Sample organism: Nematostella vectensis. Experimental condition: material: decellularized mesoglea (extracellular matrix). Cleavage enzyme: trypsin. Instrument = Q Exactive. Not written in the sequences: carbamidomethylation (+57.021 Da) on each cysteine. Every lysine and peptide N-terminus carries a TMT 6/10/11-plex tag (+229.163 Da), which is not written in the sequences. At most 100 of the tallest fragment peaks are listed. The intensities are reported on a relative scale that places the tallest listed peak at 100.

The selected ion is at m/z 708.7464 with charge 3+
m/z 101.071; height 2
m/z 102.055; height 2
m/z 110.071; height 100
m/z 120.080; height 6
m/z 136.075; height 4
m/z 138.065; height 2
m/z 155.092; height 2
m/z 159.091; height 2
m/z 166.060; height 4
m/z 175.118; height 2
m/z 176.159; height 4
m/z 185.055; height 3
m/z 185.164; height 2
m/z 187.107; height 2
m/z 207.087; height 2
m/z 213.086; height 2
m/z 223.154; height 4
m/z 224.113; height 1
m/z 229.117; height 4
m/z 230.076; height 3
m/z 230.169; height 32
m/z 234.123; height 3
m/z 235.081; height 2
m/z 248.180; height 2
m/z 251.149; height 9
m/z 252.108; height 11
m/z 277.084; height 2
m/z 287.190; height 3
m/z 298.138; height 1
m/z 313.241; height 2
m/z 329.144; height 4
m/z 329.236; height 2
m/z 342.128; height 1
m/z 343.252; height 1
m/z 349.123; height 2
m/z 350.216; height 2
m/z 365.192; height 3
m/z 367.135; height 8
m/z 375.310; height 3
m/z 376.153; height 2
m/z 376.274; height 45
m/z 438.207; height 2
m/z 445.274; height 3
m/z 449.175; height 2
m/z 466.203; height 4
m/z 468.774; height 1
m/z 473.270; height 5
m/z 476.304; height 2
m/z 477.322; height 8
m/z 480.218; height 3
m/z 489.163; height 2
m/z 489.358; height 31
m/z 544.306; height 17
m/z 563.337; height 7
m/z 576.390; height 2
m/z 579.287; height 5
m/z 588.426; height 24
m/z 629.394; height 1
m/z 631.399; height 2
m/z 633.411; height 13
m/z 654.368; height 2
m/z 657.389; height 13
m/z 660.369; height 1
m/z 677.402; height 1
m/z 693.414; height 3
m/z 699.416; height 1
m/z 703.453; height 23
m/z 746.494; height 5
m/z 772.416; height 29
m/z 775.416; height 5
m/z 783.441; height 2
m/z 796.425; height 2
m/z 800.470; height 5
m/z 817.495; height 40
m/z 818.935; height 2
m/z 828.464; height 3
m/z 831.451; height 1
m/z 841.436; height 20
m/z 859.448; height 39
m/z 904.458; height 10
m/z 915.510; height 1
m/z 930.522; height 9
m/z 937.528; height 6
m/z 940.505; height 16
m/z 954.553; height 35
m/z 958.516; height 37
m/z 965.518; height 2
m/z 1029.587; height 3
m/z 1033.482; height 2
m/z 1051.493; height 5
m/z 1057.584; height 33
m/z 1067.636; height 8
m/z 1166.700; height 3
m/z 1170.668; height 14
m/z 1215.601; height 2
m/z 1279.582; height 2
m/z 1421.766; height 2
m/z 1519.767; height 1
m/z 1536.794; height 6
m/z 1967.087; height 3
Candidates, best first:
1. GWALDSVVLHNDVIK [0.99]
Mods: only the fixed ones
Theoretical neutral mass: 2123.2145 Da
Precursor mass error: +1.4 ppm
Explained intensity: 81%
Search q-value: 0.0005
Observed mass: 2123.217 Da
Marked peaks:
| m/z | ion |
|---|---|
| 110.071 | H immonium |
| 159.091 | W immonium |
| 187.107 | int(SV) |
| 223.154 | int(LH-CO) |
| 224.113 | int(HN-CO) |
| 229.117 | int(LD) |
| 230.076 | int(ND) |
| 230.169 | tag ion |
| 251.149 | int(LH) |
| 252.108 | int(HN) |
| 287.190 | b1 |
| 329.144 | int(NDV) |
| 350.216 | int(VLH) |
| 365.192 | int(LHN) |
| 367.135 | int(HND) |
| 376.274 | y1 |
| 445.274 | a2 |
| 466.203 | int(HNDV) |
| 468.774 | y6-H2O++ |
| 473.270 | b2 |
| 480.218 | int(LHND) |
| 489.358 | y2 |
| 544.306 | b3 |
| 588.426 | y3 |
| 629.394 | a4 |
| 654.368 | b10++ |
| 657.389 | b4 |
| 703.453 | y4 |
| 772.416 | b5 |
| 800.470 | y5-NH3 |
| 817.495 | y5 |
| 831.451 | a6 |
| 841.436 | b6-H2O |
| 859.448 | b6 |
| 930.522 | a7 |
| 937.528 | y6-NH3 |
| 940.505 | b7-H2O |
| 954.553 | y6 |
| 958.516 | b7 |
| 1029.587 | a8 |
| 1057.584 | b8 |
| 1067.636 | y7 |
| 1166.700 | y8 |
| 1170.668 | b9 |
| 1421.766 | b11 |
| 1519.767 | b12-NH3 |
| 1536.794 | b12 |